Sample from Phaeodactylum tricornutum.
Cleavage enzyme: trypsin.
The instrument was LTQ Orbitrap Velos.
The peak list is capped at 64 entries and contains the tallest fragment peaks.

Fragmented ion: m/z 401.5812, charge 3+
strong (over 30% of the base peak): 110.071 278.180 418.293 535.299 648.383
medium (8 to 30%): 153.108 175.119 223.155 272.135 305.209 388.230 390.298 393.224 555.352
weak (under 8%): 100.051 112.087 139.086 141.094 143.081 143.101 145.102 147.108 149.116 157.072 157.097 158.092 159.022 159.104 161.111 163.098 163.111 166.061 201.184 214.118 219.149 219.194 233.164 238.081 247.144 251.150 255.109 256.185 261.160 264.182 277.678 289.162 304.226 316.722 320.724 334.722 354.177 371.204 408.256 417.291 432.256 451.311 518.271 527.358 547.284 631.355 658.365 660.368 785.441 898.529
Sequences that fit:
  (+304.21)-IHIFVNR, probability 99%
Mods: an iTRAQ 8-plex tag on the N-terminus | Elemental formula: C49[13C]7H91N16[15N]O12 | Calculated mass: 1201.7238 Da | Error: -1.7 ppm | Backbone bonds with an ion: 6 of 6 | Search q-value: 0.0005 | From protein: PITH domain-containing protein (PTTT1_LOCUS5019, A0A8J9X1C1) | Protein positions: 22-28 | Protein's organism: Phaeodactylum tricornutum | Order taken from the database: none
Fragment annotation: 175.12 -> y1 +R; 289.16 -> y2 +N; 388.23 -> y3 +V; 535.30 -> y4 +F; 648.38 -> y5 +I; 785.44 -> y6 +H; 393.22 -> y6^2; 418.29 -> b1 +(+304.21)-I; 555.35 -> b2 +H; 278.18 -> b2^2; 334.72 -> b3^2 +I; 408.26 -> b4^2 +F; 158.09 -> y1-NH3; 272.14 -> y2-NH3; 371.20 -> y3-NH3; 518.27 -> y4-NH3; 631.36 -> y5-NH3; 390.30 -> a1; 527.36 -> a2; 214.12 -> int. VN; 219.15 -> int. FV-CO; 223.16 -> int. HI-CO; 233.16 -> int. IF-CO; 247.14 -> int. FV; 251.15 -> int. HI; 261.16 -> int. IF; 110.07 -> immonium H; 112.09 -> immonium R-NH3